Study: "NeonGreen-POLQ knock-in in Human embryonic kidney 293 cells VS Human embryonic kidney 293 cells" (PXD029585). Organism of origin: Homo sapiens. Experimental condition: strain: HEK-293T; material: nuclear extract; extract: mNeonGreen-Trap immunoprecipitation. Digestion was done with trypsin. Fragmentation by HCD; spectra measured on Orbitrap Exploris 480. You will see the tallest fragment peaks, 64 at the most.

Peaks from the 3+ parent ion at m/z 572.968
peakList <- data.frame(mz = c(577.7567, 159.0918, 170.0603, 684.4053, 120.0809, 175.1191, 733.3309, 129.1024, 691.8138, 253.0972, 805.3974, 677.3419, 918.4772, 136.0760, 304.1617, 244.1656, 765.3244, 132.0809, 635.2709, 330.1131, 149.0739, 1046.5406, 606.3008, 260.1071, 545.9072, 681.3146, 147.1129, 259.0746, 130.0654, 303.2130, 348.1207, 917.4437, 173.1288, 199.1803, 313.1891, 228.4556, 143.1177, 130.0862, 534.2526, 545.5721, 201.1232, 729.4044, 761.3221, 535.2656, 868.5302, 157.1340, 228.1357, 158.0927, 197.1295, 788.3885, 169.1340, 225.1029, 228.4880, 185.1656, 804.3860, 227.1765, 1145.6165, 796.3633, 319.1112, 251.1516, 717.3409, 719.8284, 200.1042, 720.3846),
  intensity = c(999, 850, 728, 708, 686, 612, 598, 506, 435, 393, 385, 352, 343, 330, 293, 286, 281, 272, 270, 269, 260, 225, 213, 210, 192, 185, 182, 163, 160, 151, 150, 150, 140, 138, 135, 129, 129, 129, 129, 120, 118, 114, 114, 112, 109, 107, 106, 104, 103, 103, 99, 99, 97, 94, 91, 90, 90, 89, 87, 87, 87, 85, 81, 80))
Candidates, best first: {"MQQALVQLQAACEKR": "99%"}
PTMs: none | Formula: C71H125N23O22S2 | Monoisotopic mass: 1715.8811 Da | Share of listed intensity explained: 20% | Cleavages seen: 10 of 14 | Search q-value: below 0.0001 | Protein: Angiomotin (AMOT, Q4VCS5) | Precursor neutral mass: 1715.882 Da
Peak labels: y1 175.1191, y7 805.3974, y6 677.3419, y8 918.4772, y9 1046.5406, y5 606.3008, b2 260.1071, y2 303.2130, y13^2 729.4044, y4 535.2656, y1-NH3 158.0927, y10 1145.6165, y13-H2O^2 720.3846